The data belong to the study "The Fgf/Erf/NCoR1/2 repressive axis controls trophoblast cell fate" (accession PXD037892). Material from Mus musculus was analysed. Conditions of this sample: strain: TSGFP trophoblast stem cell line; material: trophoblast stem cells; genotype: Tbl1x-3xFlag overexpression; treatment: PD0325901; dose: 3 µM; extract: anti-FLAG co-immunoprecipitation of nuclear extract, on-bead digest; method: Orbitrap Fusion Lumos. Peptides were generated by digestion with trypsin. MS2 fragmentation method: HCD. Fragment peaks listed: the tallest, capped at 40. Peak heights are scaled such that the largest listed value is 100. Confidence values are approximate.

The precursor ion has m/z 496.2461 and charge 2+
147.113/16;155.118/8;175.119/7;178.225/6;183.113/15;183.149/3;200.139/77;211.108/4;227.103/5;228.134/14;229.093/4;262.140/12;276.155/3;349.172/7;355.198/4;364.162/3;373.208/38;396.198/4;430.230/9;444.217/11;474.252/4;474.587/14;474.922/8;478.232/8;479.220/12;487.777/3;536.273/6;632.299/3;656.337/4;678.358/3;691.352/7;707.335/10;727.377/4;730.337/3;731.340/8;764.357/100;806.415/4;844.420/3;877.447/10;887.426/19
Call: NLGGNYPEK (confidence 99%)
Modifications: none; Formula: C43H66N12O15; Calculated mass: 990.4771 Da; Precursor error: +0.6 ppm; Bond coverage: 7 of 8; Protein's organism: Mus musculus; Measured neutral mass: 990.478 Da
Assignments:
mz,ion
147.11,y_1
200.14,a_2
211.11,b_2-NH3
227.10,internal-PE
228.13,b_2
229.09,internal-GGN
276.16,y_2
355.20,y_3-H2O
373.21,y_3
536.27,y_4
632.30,y_5-H2O
707.34,y_6
764.36,y_7
877.45,y_8